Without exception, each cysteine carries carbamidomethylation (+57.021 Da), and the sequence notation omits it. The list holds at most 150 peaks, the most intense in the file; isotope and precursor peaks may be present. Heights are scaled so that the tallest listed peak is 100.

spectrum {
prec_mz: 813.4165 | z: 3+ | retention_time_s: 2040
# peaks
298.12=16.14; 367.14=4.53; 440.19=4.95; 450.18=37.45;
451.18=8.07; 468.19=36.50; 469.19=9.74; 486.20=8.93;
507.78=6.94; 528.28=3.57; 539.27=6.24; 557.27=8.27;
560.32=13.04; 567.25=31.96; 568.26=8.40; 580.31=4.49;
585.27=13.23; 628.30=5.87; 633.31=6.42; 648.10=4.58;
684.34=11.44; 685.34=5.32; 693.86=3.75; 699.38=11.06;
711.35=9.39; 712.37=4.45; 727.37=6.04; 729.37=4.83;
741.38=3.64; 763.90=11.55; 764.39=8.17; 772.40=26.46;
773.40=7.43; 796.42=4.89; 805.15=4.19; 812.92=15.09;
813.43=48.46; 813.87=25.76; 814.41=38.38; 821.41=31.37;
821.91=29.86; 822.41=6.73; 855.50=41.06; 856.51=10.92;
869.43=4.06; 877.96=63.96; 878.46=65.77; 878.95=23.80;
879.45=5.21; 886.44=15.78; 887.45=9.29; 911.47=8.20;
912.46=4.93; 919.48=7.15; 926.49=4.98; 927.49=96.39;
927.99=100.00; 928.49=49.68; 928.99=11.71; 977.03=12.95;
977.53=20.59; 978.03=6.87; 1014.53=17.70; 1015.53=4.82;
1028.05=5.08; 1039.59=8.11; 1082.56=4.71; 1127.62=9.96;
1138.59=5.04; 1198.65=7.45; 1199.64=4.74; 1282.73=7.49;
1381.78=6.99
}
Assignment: (-17.03)-QWSTVVLDEAQAIKNPDSQVAR
Certainty: confident
PTMs: cyclisation to pyroglutamate on the N-terminus
Chemical formula: C106H168N30O36
Error: +1.6 ppm
Explained intensity: 68%
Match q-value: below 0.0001
From protein: SNF2/helicase domain protein (MXAN_2258, Q1DA44)
Position in protein: 668-689
Organism: Myxococcus xanthus
Precursor neutral mass: 2437.228 Da
Assigned peaks: y5 = 560.32 | y7 = 772.40 | y8 = 886.44 | y9 = 1014.53 | y9++ = 507.78 | y10 = 1127.62 | y11 = 1198.65 | y13++ = 699.38 | y14++ = 763.90 | y15++ = 821.41 | y16++ = 877.96 | y17++ = 927.49 | y18++ = 977.03 | b2 = 298.12 | b4 = 486.20 | b5 = 585.27 | b6 = 684.34 | y16-NH3++ = 869.43 | b3-H2O = 367.14 | b4-H2O = 468.19 | b5-H2O = 567.25 | a5 = 557.27 | b4-H2O iso1 = 469.19 | b6 iso1 = 685.34 | y7 iso1 = 773.40 | y15++ iso1 = 821.91 | y15++ iso2 = 822.41 | y16++ iso1 = 878.46 | y16++ iso2 = 878.95 | y16++ iso3 = 879.45 | y8 iso1 = 887.45 | y17++ iso1 = 927.99 | y17++ iso2 = 928.49 | y17++ iso3 = 928.99 | y18++ iso1 = 977.53 | y18++ iso2 = 978.03 | y9 iso1 = 1015.53 | y11 iso1 = 1199.64

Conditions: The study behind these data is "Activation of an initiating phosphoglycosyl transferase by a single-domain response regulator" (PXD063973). The sample comes from Myxococcus xanthus DK 1622. The sample: strain: DK1622 background; material: cells. Digestion of the proteins employed trypsin. Acquisition details: instrument Orbitrap Exploris 480, fragmentation HCD.